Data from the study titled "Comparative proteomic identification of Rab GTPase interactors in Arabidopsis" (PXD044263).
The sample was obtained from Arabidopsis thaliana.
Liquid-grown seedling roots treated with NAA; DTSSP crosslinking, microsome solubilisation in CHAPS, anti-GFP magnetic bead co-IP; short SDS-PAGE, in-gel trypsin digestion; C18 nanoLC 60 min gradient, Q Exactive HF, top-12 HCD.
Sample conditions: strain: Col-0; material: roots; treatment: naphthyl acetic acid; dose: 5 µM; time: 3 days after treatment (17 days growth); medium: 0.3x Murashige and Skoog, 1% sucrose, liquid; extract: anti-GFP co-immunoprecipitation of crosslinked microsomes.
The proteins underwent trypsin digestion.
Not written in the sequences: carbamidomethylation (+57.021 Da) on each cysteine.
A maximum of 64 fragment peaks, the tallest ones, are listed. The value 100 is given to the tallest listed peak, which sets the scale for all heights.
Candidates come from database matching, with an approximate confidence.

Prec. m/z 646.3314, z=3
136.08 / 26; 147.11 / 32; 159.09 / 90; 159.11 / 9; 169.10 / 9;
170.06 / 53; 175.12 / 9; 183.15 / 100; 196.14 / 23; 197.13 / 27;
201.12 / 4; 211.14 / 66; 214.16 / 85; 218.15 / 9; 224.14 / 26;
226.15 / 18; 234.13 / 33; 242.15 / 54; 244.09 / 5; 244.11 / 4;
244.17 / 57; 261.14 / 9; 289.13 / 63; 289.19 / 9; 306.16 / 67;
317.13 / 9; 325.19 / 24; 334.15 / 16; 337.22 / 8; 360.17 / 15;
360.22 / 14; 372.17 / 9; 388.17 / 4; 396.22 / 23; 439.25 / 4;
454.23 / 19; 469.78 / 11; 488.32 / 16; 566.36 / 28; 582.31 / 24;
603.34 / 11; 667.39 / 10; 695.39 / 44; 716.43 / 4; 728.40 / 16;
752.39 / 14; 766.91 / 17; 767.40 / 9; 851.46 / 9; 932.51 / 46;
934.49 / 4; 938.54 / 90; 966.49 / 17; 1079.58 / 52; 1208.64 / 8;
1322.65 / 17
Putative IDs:
1. WFAPLNEFSELDKAAAK (99%)
Modifications: none
Calculated monoisotopic mass: 1935.9731 Da
Precursor error: -0.4 ppm
Share of listed intensity explained: 32%
Backbone bonds with an ion: 12 of 16
Neutral mass: 1935.972 Da
Stretches of unproven order: W1-F2, P4-L5, N6-E7, S9-E10
Assignments: 147.11: y1; 218.15: y2; 289.19: y3; 360.22: y4; 488.32: y5; 603.34: y6; 716.43: y7; 932.51: y9; 1079.58: y10; 1322.65: y12; 766.91: y14++; 334.15: b2; 201.12: y2-NH3; 306.16: a2; 325.19: int. PLN; 396.22: int. APLN; 454.23: int. PLNE; 159.09: W immonium